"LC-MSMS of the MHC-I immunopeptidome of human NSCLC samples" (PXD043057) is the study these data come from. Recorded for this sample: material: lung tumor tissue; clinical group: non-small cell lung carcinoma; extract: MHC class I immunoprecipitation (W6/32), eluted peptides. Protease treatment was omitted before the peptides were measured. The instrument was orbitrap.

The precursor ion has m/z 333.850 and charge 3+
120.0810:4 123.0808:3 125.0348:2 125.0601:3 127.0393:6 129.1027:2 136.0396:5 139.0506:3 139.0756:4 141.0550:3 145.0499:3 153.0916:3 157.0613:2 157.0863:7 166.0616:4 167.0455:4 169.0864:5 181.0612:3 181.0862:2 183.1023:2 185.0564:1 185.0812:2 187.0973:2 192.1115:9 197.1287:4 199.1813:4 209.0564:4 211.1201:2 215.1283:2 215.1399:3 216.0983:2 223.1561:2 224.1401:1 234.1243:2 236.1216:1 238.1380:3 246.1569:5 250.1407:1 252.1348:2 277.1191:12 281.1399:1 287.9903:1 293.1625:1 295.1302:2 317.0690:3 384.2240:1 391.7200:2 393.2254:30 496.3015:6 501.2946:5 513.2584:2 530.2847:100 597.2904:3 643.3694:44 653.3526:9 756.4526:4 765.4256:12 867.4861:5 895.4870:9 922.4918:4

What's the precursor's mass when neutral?
The neutral mass is 998.528 Da, from (m/z − 1.00728) × 3.

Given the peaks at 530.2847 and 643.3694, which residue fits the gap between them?
The distance between the peaks is 113.0847, which fits the residue mass of leucine or isoleucine (L/I), 113.0841.

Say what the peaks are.
y3 +ARF = 393.2254 | y4 +H = 530.2847 | y5 +I = 643.3694 | y5³⁺ = 215.1283 | y6 +I = 756.4526 | y4-NH3 = 513.2584 | y7-H2O = 867.4861 | a2 = 216.0983 | imm F = 120.0810

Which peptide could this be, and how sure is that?
NEIIHARF, probability 98%